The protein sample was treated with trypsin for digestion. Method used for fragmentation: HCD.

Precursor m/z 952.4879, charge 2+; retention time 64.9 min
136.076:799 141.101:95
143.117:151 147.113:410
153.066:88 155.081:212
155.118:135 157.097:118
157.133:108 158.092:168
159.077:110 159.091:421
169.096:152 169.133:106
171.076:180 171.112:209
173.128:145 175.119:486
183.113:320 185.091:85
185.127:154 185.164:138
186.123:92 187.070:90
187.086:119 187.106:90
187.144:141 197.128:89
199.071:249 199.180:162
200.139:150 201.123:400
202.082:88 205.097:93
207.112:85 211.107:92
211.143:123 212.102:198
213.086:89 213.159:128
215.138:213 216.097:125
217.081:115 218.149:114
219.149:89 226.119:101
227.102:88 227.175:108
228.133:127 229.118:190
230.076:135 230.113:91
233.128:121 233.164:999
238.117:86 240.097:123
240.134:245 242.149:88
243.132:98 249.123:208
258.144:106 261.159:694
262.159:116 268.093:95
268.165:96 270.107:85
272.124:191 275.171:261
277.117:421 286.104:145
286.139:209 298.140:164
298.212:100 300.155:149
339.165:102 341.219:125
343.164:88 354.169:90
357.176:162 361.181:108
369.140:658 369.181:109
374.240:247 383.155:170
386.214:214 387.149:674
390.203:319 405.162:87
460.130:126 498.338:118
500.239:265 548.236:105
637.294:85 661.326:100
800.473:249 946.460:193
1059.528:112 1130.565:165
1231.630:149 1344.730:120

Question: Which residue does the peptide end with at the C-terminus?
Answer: The residue is lysine (K).

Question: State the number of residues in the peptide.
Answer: The peptide has 18 residues.

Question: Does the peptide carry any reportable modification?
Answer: No modification to report.

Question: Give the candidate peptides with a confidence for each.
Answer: IFEVGDIAILDDNDVGAK
Estimated confidence: near certain, 99%
Competing matches: none found

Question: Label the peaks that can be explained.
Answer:
233.164  a2
261.159  b2
147.113  y1
201.123  y2-NH3
390.203  b3
275.171  y3
374.240  y4
286.139  internal EVG
272.124  internal VGD
1130.565  y11
357.176  internal GDIA
200.139  y2-H2O
300.155  internal DIA
228.133  internal VGA
460.130  internal DDND
218.149  y2
1059.528  y10
258.144  y3-NH3
298.212  internal IAI
661.326  b6
343.164  internal DVGA